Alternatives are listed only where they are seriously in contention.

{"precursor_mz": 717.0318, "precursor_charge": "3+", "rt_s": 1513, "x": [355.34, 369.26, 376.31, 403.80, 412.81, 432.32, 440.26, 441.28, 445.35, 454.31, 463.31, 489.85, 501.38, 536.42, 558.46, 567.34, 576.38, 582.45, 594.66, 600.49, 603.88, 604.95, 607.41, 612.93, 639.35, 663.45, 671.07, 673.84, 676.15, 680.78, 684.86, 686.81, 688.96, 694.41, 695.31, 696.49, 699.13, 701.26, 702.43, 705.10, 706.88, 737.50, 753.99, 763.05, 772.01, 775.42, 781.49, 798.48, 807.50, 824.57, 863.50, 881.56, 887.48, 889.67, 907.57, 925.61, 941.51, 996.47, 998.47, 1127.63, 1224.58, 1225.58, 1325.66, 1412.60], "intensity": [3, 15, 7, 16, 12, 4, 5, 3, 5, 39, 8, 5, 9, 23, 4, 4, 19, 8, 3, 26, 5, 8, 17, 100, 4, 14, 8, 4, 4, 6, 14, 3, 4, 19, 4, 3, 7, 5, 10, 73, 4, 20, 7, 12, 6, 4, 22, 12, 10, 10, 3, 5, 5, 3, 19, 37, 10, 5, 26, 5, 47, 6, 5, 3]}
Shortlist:
1. (tmt)-AISVHSTPEGC(cam)SSAC(cam)K(tmt) (99%)
Calculated monoisotopic mass: 2148.0709 Da | Precursor mass error: +1.2 ppm | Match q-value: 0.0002 | Species: Homo sapiens | Residues whose order the peaks leave open: A1-S3
Peak annotations: b5++ = 369.26 | y1 = 376.31 | b6++ = 412.81 | b7-H2O++ = 454.31 | b7++ = 463.31 | b3 = 501.38 | y2 = 536.42 | b9-H2O++ = 567.34 | b9++ = 576.38 | b4-H2O = 582.45 | b4 = 600.49 | y9-H2O++ = 603.88 | b10++ = 604.95 | y3 = 607.41 | y9++ = 612.93 | y10++ = 663.45 | b11++ = 684.86 | y4 = 694.41 | y4 13C = 695.31 | y11++ = 706.88 | b5 = 737.50 | b13-H2O++ = 763.05 | b13++ = 772.01 | y12++ = 775.42 | y5 = 781.49 | b14-H2O++ = 798.48 | b14++ = 807.50 | b6 = 824.57 | b15++ = 887.48 | b7-H2O = 907.57 | b7 = 925.61 | y6 = 941.51 | y7 = 998.47 | y8 = 1127.63 | y9 = 1224.58 | y9 13C = 1225.58 | y10 = 1325.66 | y11 = 1412.60

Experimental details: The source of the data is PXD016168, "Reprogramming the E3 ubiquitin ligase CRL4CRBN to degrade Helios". Sample organism: Homo sapiens. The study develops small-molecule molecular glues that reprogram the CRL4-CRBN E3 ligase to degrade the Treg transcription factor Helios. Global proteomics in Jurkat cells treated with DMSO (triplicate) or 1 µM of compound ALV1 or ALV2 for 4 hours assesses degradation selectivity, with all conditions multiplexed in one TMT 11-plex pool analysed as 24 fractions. Conditions of this sample: run type: fraction series; strain: Jurkat; material: cells; health: T-cell acute lymphoblastic leukemia cell line; time: 4 hours; tmt channels: vehicle (DMSO) x3, ALV1 1 µM, ALV2 1 µM; fraction: 22. Digest: trypsin. Instrument = Orbitrap Fusion Lumos; fragmentation = CID. Fragments were measured at unit resolution, so match them within 0.5 m/z.